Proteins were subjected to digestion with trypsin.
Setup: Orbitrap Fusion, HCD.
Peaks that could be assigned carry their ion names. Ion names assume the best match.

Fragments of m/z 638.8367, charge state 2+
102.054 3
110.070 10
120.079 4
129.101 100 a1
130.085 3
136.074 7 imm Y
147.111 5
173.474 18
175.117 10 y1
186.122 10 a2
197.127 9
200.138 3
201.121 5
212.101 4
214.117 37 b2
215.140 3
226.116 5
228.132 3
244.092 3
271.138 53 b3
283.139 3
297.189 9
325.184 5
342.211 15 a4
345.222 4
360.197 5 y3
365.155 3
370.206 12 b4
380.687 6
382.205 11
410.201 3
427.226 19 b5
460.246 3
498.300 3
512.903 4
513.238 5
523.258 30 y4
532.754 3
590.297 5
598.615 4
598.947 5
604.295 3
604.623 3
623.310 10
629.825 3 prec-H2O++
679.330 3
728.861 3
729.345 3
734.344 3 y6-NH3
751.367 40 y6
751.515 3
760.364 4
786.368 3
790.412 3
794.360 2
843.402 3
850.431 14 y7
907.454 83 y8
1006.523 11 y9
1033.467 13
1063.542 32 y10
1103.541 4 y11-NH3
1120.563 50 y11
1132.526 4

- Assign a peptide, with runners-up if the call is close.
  {"[Carbamidomethyl]-VGGVGVIDYANR": "highly likely, 85%", "anything else": "less likely, 15%"}

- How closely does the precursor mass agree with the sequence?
  Computed m/z 638.8359, giving +1.3 ppm error.